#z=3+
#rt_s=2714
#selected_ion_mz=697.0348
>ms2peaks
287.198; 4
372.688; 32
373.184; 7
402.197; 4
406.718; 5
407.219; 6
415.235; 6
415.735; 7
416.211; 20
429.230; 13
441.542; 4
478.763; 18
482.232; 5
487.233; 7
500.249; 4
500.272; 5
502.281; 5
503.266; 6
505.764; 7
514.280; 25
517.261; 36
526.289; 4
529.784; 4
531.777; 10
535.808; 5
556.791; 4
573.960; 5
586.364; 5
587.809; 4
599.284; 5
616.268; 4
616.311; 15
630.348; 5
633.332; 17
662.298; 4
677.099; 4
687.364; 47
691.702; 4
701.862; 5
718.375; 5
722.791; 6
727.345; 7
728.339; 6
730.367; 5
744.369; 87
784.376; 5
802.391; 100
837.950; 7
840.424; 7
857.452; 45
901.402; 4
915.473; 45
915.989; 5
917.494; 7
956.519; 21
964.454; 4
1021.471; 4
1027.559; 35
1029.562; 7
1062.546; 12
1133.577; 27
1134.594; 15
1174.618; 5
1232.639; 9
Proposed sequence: KEIMNQIVAFLDGITGPDK (near certain)
Modified residues: none
Calculated mass: 2088.0925 Da
Share of listed intensity explained: 76%
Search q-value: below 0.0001
Observed mass: 2088.083 Da
Fragment matches: 416.211 = y4 | 517.261 = y5 | 630.348 = y6 | 687.364 = y7 | 802.391 = y8 | 915.473 = y9 | 1062.546 = y10 | 531.777 = y10^2+ | 1133.577 = y11 | 1232.639 = y12 | 616.311 = b5 | 744.369 = b6 | 372.688 = b6^2+ | 857.452 = b7 | 429.230 = b7^2+ | 956.519 = b8 | 478.763 = b8^2+ | 1027.559 = b9 | 514.280 = b9^2+ | 1174.618 = b10 | 587.809 = b10^2+ | 701.862 = b12^2+ | 784.376 = y8-H2O | 599.284 = b5-NH3 | 727.345 = b6-NH3 | 840.424 = b7-NH3 | 505.764 = b9-NH3^2+ | 487.233 = internal IMNQ

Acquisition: The sample material stems from Flavobacterium sp. F52. Recorded for this sample: strain: DSM2064 (UW101); material: whole cells; medium: minimal A medium with glucose. The digestion used trypsin. Mass spectrometer: Orbitrap Fusion.